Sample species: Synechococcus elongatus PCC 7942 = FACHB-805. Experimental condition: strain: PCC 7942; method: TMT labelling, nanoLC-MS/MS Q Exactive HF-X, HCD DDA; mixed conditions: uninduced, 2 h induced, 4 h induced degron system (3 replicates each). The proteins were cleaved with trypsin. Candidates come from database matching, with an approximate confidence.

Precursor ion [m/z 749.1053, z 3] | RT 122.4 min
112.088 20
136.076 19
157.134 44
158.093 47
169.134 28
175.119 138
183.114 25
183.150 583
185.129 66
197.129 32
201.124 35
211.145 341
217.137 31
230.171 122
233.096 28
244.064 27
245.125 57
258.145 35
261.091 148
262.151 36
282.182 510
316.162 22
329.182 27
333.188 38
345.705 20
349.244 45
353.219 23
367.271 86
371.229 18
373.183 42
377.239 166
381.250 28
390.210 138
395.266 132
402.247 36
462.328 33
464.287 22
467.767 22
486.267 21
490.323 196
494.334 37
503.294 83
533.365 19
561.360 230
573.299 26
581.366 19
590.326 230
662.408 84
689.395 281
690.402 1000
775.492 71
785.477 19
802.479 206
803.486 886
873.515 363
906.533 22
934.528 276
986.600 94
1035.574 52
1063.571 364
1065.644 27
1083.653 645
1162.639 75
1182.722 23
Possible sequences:
  [TMT6plex]-FLAELMEVPIAIVSLGASR	0.99
PTMs: a TMT 6/10/11-plex tag on the N-terminus
Calculated monoisotopic mass: 2244.2755 Da
Error: +8.3 ppm
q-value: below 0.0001
Observed mass: 2244.294 Da
Ion assignments:
* 112.088 = R-NH3 immonium
* 157.134 = internal-LA-CO
* 158.093 = y(1)-NH3+
* 169.134 = internal-VP-CO
* 175.119 = y(1)+
* 183.114 = internal-SL-H2O
* 183.150 = internal-PI-CO
* 185.129 = internal-LA
* 197.129 = internal-VP
* 201.124 = internal-SL
* 211.145 = internal-PI
* 230.171 = tag ion
* 233.096 = internal-ME-CO
* 245.125 = y(2)-NH3+
* 258.145 = internal-SLG
* 261.091 = internal-ME
* 262.151 = y(2)+
* 282.182 = internal-PIA
* 316.162 = y(3)-NH3+
* 329.182 = internal-SLGA
* 333.188 = y(3)+
* 349.244 = a(1)+
* 371.229 = internal-AIVS
* 373.183 = y(4)-NH3+
* 377.239 = b(1)+
* 381.250 = internal-VPIA
* 390.210 = y(4)+
* 395.266 = internal-PIAI
* 462.328 = a(2)+
* 486.267 = y(5)-NH3+
* 490.323 = b(2)+
* 494.334 = internal-PIAIV
* 503.294 = y(5)+
* 533.365 = a(3)+
* 561.360 = b(3)+
* 573.299 = y(6)-NH3+
* 581.366 = internal-PIAIVS
* 590.326 = y(6)+
* 662.408 = a(4)+
* 689.395 = y(7)+
* 690.402 = b(4)+
* 775.492 = a(5)+
* 785.477 = b(5)-H2O+
* 802.479 = y(8)+
* 803.486 = b(5)+
* 873.515 = y(9)+
* 906.533 = a(6)+
* 934.528 = b(6)+
* 986.600 = y(10)+
* 1035.574 = a(7)+
* 1063.571 = b(7)+
* 1065.644 = y(11)-H2O+
* 1083.653 = y(11)+
* 1162.639 = b(8)+
* 1182.722 = y(12)+